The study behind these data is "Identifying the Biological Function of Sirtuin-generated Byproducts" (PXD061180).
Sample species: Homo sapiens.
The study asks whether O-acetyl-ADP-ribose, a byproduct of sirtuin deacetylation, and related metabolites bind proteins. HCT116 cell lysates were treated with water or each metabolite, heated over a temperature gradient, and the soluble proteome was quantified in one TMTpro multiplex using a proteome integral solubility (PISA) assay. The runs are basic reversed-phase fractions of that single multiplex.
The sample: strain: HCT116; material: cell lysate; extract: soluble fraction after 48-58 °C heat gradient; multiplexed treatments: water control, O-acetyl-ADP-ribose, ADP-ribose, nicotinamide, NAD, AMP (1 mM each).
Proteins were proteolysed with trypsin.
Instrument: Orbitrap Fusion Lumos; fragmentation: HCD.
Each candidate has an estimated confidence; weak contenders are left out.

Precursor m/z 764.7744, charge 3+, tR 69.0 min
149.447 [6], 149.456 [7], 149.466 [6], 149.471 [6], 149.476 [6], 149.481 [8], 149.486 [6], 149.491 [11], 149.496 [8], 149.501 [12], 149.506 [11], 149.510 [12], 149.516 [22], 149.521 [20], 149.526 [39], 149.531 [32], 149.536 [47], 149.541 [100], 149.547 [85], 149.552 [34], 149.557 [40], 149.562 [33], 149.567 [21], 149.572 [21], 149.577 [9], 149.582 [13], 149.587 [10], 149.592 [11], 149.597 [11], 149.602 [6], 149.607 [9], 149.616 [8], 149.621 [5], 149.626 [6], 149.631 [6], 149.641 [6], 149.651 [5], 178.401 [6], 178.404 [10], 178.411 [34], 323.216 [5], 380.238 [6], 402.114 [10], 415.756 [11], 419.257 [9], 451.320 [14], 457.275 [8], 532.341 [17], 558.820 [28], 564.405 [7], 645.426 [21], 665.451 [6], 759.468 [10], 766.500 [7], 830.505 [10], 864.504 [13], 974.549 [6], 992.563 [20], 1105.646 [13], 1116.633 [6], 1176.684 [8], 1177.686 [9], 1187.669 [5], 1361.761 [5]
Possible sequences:
  (tmtpro)-NLINATNAALQTPLHVAAR 0.90
Modifications: a TMTpro tag on the N-terminus
Calculated mass: 2291.3035 Da
Mass error: -0.9 ppm
Explained intensity: 15%
Bonds covered: 10 of 18
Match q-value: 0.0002
Source protein: Serine/threonine-protein phosphatase 6 regulatory ankyrin repeat subunit A (ANKRD28, O15084)
Location: 917-935
Organism: Homo sapiens
Stretches of unproven order: N7-A8, T12-R19
Labelled peaks: b3 at 645.426 | y9 at 992.563 | b2 at 532.341 | y8 at 864.504 | y10 at 1105.646 | b4 at 759.468 | b5 at 830.505 | y11 iso1 at 1177.686 | b1 at 419.257 | y11 at 1176.684 | b8 at 1116.633 | y9-H2O at 974.549 | b9 at 1187.669 | y13 at 1361.761